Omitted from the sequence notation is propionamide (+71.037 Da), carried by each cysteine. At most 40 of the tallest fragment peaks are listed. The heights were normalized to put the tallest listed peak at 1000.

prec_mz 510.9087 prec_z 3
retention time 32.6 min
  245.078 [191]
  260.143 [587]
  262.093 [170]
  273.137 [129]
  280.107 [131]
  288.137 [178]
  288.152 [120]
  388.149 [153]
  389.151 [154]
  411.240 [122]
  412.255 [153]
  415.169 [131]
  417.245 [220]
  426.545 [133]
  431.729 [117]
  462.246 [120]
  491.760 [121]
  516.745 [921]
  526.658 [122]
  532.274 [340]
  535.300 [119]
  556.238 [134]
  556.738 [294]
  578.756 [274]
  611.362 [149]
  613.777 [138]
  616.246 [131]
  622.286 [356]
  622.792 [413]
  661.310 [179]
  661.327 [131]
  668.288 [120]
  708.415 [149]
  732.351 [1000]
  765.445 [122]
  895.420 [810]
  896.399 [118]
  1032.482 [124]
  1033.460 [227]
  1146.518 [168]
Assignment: CIPNHYAEDLER
Probability: 0.99
Alternatives: nothing close
Modifications: only the fixed ones
Formula: C65H99N19O22S
Precursor mass error: +7.2 ppm
Source protein: Hypoxanthine-guanine phosphoribosyltransferase (HPRT1, P00492)
Location: 23-34
Species: Homo sapiens
Interpreted peaks: y3 (417.25); y4 (532.27); y5 (661.31); y6 (732.35); y7 (895.42); y8 (1032.48); y8(2+) (516.75); y9 (1146.52); y10(2+) (622.29); b2 (288.14); y10-NH3(2+) (613.78); a2 (260.14); internal ED (245.08); internal NHY (415.17); internal IPNH (462.25); y10(2+) M+1 (622.79)

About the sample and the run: Sample: Homo sapiens. The sample: material: cerebral cortex; clinical group: Alzheimer disease; extract: sarkosyl-insoluble fraction. For digestion, trypsin was used. Note that the instrument was timsTOF Pro.